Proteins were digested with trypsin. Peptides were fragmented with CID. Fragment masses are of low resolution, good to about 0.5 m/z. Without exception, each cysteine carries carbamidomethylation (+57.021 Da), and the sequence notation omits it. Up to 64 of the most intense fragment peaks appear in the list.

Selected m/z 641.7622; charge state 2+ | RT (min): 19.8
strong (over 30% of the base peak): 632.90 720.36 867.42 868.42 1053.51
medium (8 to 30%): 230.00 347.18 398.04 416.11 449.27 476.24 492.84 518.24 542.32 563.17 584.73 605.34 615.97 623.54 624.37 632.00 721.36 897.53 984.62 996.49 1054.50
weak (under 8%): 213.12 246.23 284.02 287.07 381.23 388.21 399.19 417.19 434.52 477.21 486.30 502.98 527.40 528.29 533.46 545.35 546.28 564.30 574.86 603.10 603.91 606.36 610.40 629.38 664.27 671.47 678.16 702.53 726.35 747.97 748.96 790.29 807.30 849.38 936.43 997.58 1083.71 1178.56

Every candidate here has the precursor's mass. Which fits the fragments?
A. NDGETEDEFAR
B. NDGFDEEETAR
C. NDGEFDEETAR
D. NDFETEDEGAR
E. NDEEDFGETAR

C; NDGEFDEETAR. How many b and y ions match? 10 for A, 15 for B, 18 for C, 5 for D and 12 for E.

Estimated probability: 99%
What each peak is:
* 213.12 = b2-NH3
* 230.00 = b2
* 246.23 = y2
* 287.07 = b3
* 347.18 = y3
* 388.21 = a4
* 398.04 = b4-H2O
* 416.11 = b4
* 417.19 = b4 isotope
* 476.24 = y4
* 477.21 = y4 isotope
* 518.24 = y9-H2O++
* 527.40 = y9++
* 545.35 = b5-H2O
* 546.28 = b5-NH3
* 563.17 = b5
* 564.30 = b5 isotope
* 584.73 = y10++
* 605.34 = y5
* 606.36 = y5 isotope
* 632.90 = p-H2O++
* 678.16 = b6
* 720.36 = y6
* 721.36 = y6 isotope
* 790.29 = b7-NH3
* 807.30 = b7
* 849.38 = y7-H2O
* 867.42 = y7
* 868.42 = y7 isotope
* 936.43 = b8
* 996.49 = y8
* 997.58 = y8 isotope
* 1053.51 = y9
* 1054.50 = y9 isotope